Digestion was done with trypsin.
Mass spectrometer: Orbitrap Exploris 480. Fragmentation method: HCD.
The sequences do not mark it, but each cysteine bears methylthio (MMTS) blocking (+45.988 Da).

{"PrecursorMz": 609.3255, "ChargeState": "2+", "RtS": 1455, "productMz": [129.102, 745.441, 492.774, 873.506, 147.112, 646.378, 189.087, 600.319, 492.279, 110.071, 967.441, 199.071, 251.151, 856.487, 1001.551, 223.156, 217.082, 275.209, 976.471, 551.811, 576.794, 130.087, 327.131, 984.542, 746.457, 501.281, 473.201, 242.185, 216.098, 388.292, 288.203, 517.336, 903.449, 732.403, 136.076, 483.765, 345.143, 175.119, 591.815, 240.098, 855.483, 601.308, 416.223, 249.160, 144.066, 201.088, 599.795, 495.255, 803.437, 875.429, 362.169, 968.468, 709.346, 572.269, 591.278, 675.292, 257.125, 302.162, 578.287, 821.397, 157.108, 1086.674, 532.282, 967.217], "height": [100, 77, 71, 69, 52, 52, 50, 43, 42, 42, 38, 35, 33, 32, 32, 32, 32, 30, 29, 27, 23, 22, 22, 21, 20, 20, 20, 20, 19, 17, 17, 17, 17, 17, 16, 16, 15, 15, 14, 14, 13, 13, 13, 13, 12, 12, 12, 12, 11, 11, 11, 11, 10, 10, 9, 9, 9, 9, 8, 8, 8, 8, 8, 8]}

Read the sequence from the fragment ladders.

With m/z 609.3255 and charge 2+, the precursor has a neutral mass of 1216.636 Da.

The y ladder begins at 19.018 (water plus a proton) and is read from the C-terminus:
y1 147.112: +128.094 = K
y2 275.209: +128.097 = K
y3 388.292: +113.083 = L/I
y4 517.336: +129.044 = E
y5 646.378: +129.042 = E
y6 745.441: +99.063 = V
y7 873.506: +128.065 = Q
y8 1001.551: +128.045 = Q
From the final y ion to the whole peptide (MH+): 216.09 = possibly D + T, or E + S (order not shown)

The b series goes from the N-terminus, and its starting value is a proton (1.007):
b2 217.082: +216.075 = possibly D + T, or E + S (order not shown)
b3 345.143: +128.061 = Q
b4 473.201: +128.058 = Q
b5 572.269: +99.068 = V

From these steps alone: (216.075 Da)QQVEELKK. Read L as L or I.

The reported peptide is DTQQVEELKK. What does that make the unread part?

Gap 216.075 -> DT (216.075)
The whole peptide comes to 1216.630 Da, against 1216.636 measured.

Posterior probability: 0.99
Ions assigned: y1-H2O (129.10), y1-NH3 (130.09), y1 (147.11), a2 (189.09), b2-H2O (199.07), b2 (217.08), int. LK (242.19), int. QQ (257.13), y2 (275.21), b3-H2O (327.13), b3 (345.14), y3 (388.29), b4 (473.20), y8-H2O^2 (492.28), y8-NH3^2 (492.77), y8^2 (501.28), y4 (517.34), y9^2 (551.81), b5 (572.27), parent-H2O^2 (600.32), y5 (646.38), y6 (745.44), y7-H2O (855.48), y7-NH3 (856.49), y7 (873.51), y8-NH3 (984.54), y8 (1001.55)